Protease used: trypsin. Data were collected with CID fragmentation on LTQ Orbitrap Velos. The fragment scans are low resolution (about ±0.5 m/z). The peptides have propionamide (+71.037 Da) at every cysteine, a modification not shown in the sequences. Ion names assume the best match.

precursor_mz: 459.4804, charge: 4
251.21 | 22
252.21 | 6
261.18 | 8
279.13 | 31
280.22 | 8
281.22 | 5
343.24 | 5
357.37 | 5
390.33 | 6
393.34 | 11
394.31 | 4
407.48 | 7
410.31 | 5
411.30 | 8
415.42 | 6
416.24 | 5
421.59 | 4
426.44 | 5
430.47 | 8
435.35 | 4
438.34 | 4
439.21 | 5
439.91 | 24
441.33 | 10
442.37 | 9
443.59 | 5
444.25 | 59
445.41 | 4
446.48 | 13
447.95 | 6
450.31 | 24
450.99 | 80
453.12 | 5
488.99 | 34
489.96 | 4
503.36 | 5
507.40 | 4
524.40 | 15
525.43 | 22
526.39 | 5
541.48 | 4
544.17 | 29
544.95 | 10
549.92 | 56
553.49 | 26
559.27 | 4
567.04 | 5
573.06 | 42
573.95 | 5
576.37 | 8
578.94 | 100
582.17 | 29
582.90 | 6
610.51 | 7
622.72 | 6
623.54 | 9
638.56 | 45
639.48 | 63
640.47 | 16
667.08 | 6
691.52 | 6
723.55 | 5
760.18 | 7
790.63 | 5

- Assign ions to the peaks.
  261.18 is y2 | 390.33 is y3 | 503.36 is y4 | 488.99 is y8^2 | 553.49 is y9^2 | 638.56 is y11^2 | 549.92 is y14^3 | 578.94 is y15^3 | 559.27 is b5 | 430.47 is b8^2 or b4

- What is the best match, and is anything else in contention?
  TSKLEGNETKEDLENK
Est. probability: 99%

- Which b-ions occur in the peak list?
  b5.

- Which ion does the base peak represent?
  It is y15^3 at m/z 578.94: the last 15 residues (SKLEGNETKEDLENK), charge 3+.

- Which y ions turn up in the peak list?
  y2, y3, y4, y8, y9, y11, y14 and y15.